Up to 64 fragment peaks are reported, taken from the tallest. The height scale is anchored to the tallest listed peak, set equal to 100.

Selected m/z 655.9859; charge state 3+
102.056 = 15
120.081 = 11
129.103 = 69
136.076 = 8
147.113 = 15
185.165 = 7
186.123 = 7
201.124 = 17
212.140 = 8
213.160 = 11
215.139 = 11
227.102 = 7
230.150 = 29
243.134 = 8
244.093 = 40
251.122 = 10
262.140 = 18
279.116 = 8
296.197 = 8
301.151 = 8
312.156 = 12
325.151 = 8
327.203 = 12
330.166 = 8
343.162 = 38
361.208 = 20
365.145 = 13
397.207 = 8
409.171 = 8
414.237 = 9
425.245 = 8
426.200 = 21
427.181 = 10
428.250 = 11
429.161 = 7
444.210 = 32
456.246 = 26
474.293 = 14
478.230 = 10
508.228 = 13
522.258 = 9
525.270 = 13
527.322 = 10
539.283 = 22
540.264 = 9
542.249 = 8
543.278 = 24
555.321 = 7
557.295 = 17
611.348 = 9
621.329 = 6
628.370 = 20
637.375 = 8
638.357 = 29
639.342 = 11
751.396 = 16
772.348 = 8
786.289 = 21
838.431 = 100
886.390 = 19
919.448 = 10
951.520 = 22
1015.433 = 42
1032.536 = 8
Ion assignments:
102.06: Imm-E
129.10: y1-H2O+
136.08: Imm-Y
147.11: y1+
212.14: b2-H2O+
230.15: b2+
262.14: y2+
312.16: internal EIS-H2O
327.20: b3+
330.17: internal EIS
361.21: y3+
365.15: internal SNY
428.25: a4+
429.16: internal PESD
444.21: internal NEIS
456.25: b4+
474.29: y4+
478.23: internal ISNY
525.27: b5-H2O+
543.28: b5+
751.40: y6+
772.35: b8+
838.43: y7+
886.39: b9+
951.52: y8+
1015.43: b10+
Best candidate: TKPESDGGNEISNYLVDK
Posterior probability: 0.99
Close rivals: none
Modifications: none
Formula: C83H132N22O33
Mass error: +1.6 ppm
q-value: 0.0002
Protein match: Titin (TTN, Q8WZ42)
Organism: Homo sapiens
Precursor neutral mass: 1964.936 Da
Peptide ends: one end was not made by the enzyme
Order taken from the database: T1-K2, D6-G8, N13-Y14

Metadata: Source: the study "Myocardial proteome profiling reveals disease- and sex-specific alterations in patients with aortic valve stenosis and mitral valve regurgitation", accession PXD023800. The origin of the sample is Homo sapiens. Experimental condition: run type: pooled QC; method: Q Exactive HF-X, label-free data-dependent acquisition, unfractionated. Protein digestion was performed with trypsin. Fragment ions were generated by HCD.